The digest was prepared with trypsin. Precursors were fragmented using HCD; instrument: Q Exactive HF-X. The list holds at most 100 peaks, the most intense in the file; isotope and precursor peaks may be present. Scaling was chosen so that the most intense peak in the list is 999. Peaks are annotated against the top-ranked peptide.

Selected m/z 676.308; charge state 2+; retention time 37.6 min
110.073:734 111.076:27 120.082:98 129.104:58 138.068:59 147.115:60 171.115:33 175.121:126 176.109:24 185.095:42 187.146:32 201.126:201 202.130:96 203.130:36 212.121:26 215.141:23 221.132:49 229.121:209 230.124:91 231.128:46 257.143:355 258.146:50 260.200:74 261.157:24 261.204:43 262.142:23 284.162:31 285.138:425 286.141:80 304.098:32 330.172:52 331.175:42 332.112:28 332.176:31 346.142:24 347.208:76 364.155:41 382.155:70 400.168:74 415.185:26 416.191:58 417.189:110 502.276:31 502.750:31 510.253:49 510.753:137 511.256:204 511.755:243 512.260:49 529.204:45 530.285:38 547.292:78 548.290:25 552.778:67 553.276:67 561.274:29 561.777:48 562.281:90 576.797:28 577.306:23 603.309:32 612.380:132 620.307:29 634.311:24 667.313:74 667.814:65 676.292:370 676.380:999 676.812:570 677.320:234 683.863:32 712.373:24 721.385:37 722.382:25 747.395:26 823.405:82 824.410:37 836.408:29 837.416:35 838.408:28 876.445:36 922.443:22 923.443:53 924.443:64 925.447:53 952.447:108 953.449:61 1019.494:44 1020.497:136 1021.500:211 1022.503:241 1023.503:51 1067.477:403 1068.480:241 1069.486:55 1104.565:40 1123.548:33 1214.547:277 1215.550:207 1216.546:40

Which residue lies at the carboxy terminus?
R (arginine).

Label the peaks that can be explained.
- 175.121: y1 +R
- 347.208: y3 +AT
- 547.292: y5 +AE
- 823.405: y7 +FE
- 952.447: y8 +E
- 1067.477: y9 +D
- 1214.547: y10 +F
- 285.138: b2 +HF
- 400.168: b3 +D
- 529.204: b4 +E
- 382.155: b3-H2O
- 257.143: a2
- 110.073: immonium H
- 120.082: immonium F
- 111.076: immonium H 13C
- 258.146: a2 13C
- 286.141: b2 13C
- 548.290: y5 13C
- 824.410: y7 13C
- 953.449: y8 13C
- 1068.480: y9 13C
- 1069.486: y9 13C2
- 1215.550: y10 13C
- 1216.546: y10 13C2

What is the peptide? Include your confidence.
HFDEFEAEATR (0.99)
Likely also present: FTDIELKDEDK (2+, m/z 676.84): y1 147.115, y2 262.142, b3 364.155, y5 634.311, y6 747.395, y7 876.445